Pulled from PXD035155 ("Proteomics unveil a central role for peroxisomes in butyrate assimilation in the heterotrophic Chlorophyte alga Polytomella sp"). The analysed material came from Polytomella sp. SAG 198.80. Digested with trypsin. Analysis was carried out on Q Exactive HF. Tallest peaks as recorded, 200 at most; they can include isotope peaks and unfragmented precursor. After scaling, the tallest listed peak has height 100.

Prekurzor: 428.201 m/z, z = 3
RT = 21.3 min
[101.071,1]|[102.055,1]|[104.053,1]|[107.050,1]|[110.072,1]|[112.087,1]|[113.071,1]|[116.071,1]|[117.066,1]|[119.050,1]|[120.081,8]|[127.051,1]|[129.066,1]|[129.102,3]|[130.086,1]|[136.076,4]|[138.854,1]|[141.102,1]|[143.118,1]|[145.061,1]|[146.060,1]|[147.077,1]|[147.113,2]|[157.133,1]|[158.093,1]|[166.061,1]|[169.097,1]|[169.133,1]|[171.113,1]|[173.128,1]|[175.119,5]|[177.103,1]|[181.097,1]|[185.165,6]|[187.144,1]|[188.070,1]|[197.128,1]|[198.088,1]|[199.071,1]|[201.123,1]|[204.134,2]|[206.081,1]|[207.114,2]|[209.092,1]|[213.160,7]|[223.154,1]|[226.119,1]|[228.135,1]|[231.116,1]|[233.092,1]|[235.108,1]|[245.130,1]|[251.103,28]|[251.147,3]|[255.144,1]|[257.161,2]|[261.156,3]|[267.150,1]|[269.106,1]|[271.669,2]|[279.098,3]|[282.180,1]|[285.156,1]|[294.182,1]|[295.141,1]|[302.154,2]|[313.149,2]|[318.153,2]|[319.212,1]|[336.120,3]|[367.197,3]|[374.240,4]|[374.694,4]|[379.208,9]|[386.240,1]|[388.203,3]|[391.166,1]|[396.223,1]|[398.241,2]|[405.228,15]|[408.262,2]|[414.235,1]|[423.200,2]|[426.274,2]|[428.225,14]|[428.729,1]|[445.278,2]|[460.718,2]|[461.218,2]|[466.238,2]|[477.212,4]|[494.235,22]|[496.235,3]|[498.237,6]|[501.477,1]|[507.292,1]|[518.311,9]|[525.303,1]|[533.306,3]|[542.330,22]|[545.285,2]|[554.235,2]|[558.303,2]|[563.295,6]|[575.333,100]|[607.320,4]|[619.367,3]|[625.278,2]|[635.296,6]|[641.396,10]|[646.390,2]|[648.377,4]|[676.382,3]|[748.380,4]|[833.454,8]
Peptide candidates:
1. GSFAGDLHMYGK, 0.90
Mods: none | Elemental formula: C57H83N15O17S | Intensity explained: 13% | Cleavages seen: 9 of 11 | Protein: methylmalonate-semialdehyde dehydrogenase (CoA acylating) (PPAR00522_LOCUS416, A0A7S0UIT6) | Residues: 502-513 | Order not fixed by the main ion series: G1-S2, G5-D6
What each peak is: 104.053 imm. M | 110.072 imm. H | 117.066 a2 | 120.081 imm. F | 127.051 b2-H2O | 129.102 y1-H2O | 130.086 y1-NH3 | 136.076 imm. Y | 145.061 b2 | 147.113 y1 | 204.134 y2 | 318.153 y5++ | 367.197 y3 | 374.694 y6++ | 423.200 y7-H2O++ | 460.718 y8++ | 496.235 y9++ | 498.237 y4 | 635.296 y5 | 748.380 y6
Probable second peptide in the scan: VLVPALNK, 2+, precursor 427.28. Ions: 213.160 b2 | 261.156 y2 | 374.240 y3 | 445.278 y4 | 542.330 y5 | 641.396 y6